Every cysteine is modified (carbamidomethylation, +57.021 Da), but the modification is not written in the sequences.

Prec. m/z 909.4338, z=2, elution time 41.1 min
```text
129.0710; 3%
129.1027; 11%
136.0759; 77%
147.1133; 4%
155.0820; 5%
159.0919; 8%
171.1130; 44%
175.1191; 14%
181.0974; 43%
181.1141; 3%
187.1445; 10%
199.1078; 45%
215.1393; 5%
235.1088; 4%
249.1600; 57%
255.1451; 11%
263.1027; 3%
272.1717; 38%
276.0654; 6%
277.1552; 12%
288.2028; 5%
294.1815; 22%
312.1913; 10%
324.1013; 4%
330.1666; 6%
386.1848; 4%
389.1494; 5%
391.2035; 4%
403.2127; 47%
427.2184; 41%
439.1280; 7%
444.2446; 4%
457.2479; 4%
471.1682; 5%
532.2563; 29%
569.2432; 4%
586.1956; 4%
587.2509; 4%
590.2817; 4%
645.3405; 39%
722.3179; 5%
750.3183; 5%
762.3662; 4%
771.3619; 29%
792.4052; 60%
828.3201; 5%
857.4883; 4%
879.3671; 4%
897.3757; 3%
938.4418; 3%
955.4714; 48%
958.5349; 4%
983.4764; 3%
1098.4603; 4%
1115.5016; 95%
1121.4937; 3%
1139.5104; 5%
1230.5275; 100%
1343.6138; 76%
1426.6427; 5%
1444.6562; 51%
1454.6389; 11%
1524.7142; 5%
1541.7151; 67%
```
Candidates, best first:
1) LYPTLDCYFLEMPR, almost certain
PTMs: only the fixed ones
Calculated monoisotopic mass: 1816.8528 Da
Intensity explained: 90%
Bonds covered: 12 of 13
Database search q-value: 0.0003
Residues whose order the peaks leave open: L1-Y2
Explained peaks:
m/z 1230.5275: y9
m/z 1115.5016: y8
m/z 136.0759: imm. Y
m/z 1343.6138: y10
m/z 1541.7151: y12
m/z 792.4052: y6
m/z 249.1600: a2
m/z 1444.6562: y11
m/z 955.4714: y7
m/z 403.2127: y3
m/z 199.1078: int. PT
m/z 171.1130: int. PT-CO
m/z 181.0974: int. PT-H2O
m/z 427.2184: int. PTLD
m/z 645.3405: y5
m/z 272.1717: y2
m/z 771.3619: y12^2
m/z 532.2563: y4
m/z 294.1815: int. PTL-H2O
m/z 175.1191: y1
m/z 277.1552: b2
m/z 255.1451: y2-NH3
m/z 312.1913: int. PTL
m/z 187.1445: int. TL-CO
m/z 439.1280: int. DCY
m/z 276.0654: int. DC
m/z 330.1666: int. TLD
m/z 750.3183: int. PTLDCY
m/z 471.1682: int. CYF
m/z 215.1393: int. TL
m/z 389.1494: int. LDC
m/z 1426.6427: y11-H2O
m/z 457.2479: b4-H2O
m/z 386.1848: y3-NH3
m/z 586.1956: int. DCYF
m/z 324.1013: int. CY
m/z 587.2509: int. PTLDC
m/z 938.4418: y7-NH3

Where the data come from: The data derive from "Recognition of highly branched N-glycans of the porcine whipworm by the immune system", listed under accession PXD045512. Species of origin: Trichuris suis. The study characterises N-glycans of the porcine whipworm Trichuris suis and tests their recognition by lectins, C-reactive protein and infected pig sera using a natural glycan microarray. The deposited LC-MS/MS run is a proteomic identification of a selected SDS-PAGE gel band from worm material. enzyme=trypsin. Recorded on Q Exactive.